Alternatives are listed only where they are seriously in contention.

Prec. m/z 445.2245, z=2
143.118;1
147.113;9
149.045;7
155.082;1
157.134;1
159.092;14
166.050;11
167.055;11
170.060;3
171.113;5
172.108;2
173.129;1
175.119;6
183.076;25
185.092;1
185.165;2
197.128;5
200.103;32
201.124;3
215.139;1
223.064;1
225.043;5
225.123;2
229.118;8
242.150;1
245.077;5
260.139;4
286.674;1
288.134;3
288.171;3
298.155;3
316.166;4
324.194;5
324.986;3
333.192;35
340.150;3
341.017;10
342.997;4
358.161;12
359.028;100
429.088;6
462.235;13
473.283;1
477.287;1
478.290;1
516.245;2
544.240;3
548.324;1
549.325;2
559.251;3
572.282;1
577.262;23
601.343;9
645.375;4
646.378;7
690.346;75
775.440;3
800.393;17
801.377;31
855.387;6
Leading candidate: AQLDEWK (0.99)
PTMs: none
Molecular formula: C40H60N10O13
Calculated mass: 888.4341 Da
Mass error: +0.4 ppm
Intensity explained: 56%
Bond coverage: 5 of 6
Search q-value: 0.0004
Source protein: RNA-binding protein 25 (Rbm25, B2RY56)
Position in protein: 167-173
Order taken from the database: A1-Q2
Assignments: 147.113 -> y1; 159.092 -> immonium W; 172.108 -> a2; 183.076 -> b2-NH3; 200.103 -> b2; 201.124 -> int LD-CO; 229.118 -> int LD; 242.150 -> int QL; 245.077 -> int DE; 316.166 -> y2-NH3; 333.192 -> y2; 340.150 -> int LDE-H2O; 358.161 -> int LDE; 462.235 -> y3; 544.240 -> int LDEW; 559.251 -> y4-H2O; 577.262 -> y4; 690.346 -> y5; 800.393 -> y6-H2O; 801.377 -> y6-NH3

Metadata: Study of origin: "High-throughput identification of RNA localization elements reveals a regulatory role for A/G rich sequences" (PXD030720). The sample comes from Mus musculus. Desthiobiotinylated in vitro transcribed RNA probes on streptavidin beads incubated with differentiated CAD or N2a cell lysate; eluates TCA-precipitated, microwave-assisted trypsin digestion; nanoAcquity UPLC with Q Exactive, HCD; MaxQuant label-free. The sample: material: RNA pull-down eluate from differentiated neuronal cell lysate; extract: desthiobiotinylated RNA affinity purification. Proteins were subjected to digestion with trypsin. The spectra were recorded on Q Exactive HF. These are deconvoluted peaks, so an ion of higher charge, the precursor included, can appear at its 1+ m/z.